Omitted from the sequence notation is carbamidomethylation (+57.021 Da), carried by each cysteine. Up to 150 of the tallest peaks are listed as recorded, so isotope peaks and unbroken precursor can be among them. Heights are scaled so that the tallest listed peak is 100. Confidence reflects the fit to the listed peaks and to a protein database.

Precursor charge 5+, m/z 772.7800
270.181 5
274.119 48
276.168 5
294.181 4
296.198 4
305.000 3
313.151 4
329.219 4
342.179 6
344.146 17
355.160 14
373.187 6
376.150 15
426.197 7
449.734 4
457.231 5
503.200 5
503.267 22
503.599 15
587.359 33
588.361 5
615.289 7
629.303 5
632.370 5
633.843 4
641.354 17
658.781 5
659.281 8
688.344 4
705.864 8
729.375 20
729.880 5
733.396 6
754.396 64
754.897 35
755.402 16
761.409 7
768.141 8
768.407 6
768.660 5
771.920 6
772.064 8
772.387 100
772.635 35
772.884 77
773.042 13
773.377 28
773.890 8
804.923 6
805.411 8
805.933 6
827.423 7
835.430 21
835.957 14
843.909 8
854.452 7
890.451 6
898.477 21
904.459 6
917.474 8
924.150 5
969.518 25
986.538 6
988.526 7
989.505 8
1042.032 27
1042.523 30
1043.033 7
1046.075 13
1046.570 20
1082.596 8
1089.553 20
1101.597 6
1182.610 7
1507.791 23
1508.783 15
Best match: SWVNQMESQTGEASKLPYDVTPEQALAHEEVKTR isolated at M+1
Conf.: 90%
Theoretical neutral mass: 3857.8530 Da; Matched intensity: 42%; Bonds covered: 15 of 33; Protein: Ras GTPase-activating-like protein IQGAP1 (IQGAP1, P46940); Location: 1097-1130; Observed mass: 3858.864 Da (M+1 peak); Stretches of unproven order: S1-W2, N4-Q5, M6-L16, P17-D19, Q24-A25, E30-K32, T33-R34
Ions assigned: 754.396 is y13^2 | 274.119 is b2 | 754.897 is y13^2 isotope | 1042.032 is y18^2 | 969.518 is y8 | 1507.791 is y13 | 503.267 is y13^3 | 898.477 is y7 | 1089.553 is y19-18^2 | 641.354 is y11^2 | 755.402 is y13^2 2nd isotope | 1508.783 is y13 isotope | 376.150 is int PYD | 503.599 is y13^3 isotope | 355.160 is int PEQ | 1082.596 is y9 | 705.864 is y12^2 | 761.409 is y6 | 854.452 is y15^2 | 426.197 is int PEQA | 615.289 is b5 | 804.923 is y14^2 | 373.187 is b3 | 342.179 is int VNQ | 632.370 is y5 | 276.168 is y2 | 329.219 is int SKL | 449.734 is y7^2

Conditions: organism=Homo sapiens. Sample details: material: colon mucosa biopsy (sigmoid); clinical group: ulcerative colitis (non-inflamed tissue); method: nanoLC C18, Q Exactive Plus, positive DDA, label-free. The protein sample was treated with trypsin for digestion. Fragmentation used: HCD.